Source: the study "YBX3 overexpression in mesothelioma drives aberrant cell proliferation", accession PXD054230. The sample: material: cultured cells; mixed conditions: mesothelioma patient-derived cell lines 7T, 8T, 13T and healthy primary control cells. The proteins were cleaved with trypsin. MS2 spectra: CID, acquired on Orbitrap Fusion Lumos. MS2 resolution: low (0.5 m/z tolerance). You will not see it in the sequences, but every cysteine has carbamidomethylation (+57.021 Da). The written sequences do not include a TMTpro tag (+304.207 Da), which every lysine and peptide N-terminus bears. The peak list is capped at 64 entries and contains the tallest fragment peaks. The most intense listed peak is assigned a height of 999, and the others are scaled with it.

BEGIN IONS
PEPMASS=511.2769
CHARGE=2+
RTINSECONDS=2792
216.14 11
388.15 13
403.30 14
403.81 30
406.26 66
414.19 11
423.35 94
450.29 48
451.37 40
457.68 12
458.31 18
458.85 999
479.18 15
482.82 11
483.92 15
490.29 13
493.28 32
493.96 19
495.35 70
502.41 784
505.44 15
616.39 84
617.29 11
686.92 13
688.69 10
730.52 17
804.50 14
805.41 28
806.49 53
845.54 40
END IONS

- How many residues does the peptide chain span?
  It has 7 residues.

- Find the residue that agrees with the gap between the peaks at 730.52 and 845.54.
  A gap of 115.02 fits aspartate (D), residue mass 115.03.

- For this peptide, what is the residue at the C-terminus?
  Serine, S.

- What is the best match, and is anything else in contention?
  TPINDAS
Probability correct: 0.95
Other possibilities: none

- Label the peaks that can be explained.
  502.41: prec-H2O++, 616.39: y6 or b3, 730.52: b4, 845.54: b5